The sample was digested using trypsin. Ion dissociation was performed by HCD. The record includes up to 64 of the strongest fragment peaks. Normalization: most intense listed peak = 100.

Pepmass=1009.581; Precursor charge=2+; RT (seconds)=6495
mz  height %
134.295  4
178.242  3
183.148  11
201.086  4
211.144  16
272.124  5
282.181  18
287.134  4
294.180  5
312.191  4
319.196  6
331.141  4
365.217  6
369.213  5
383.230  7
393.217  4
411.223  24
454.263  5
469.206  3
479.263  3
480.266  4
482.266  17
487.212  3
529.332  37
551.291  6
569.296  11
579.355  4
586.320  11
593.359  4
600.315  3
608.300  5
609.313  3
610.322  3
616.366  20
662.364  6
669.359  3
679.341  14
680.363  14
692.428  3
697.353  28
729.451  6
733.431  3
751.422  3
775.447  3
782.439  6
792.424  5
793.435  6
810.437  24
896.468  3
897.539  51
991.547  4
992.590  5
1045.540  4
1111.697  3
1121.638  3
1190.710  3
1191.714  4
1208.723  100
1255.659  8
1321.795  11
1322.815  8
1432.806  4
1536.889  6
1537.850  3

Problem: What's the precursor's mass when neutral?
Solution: Take the m/z, subtract 1.00728, multiply what remains by 2, and you get 2017.147 Da.

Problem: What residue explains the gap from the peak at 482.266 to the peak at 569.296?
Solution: Gap 87.030: serine (S), residue mass 87.032.

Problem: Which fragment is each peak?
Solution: 319.196 y3 +TAK, 529.332 y5 +PL, 616.366 y6 +S, 729.451 y7 +L, 897.539 y9 +PA, 1208.723 y12 +PTI, 1321.795 y13 +I, 1536.889 y15 +SQ, 211.144 b2 +PL, 282.181 b3 +A, 411.223 b4 +E, 482.266 b5 +A, 569.296 b6 +S, 697.353 b7 +Q, 810.437 b8 +I, 1121.638 b11 +PTI, 1190.710 y12-H2O, 1191.714 y12-NH3, 393.217 b4-H2O, 551.291 b6-H2O, 679.341 b7-H2O, 792.424 b8-H2O, 183.148 a2, 383.230 a4, 454.263 a5, 669.359 a7, 782.439 a8, 201.086 int(AE), 272.124 int(AEA), 287.134 int(ASQ), 294.180 int(IPT-H2O), 312.191 int(IPT), 369.213 int(PALS)

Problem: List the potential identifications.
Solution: PLAEASQIPTIPALSPLTAK [very strong, 99%]

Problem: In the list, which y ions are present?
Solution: y3, y5, y6, y7, y9, y12, y13 and y15.

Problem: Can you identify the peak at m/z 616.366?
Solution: The peak at m/z 616.366 comes from y6, that is, the last 6 residues (SPLTAK), charge 1+.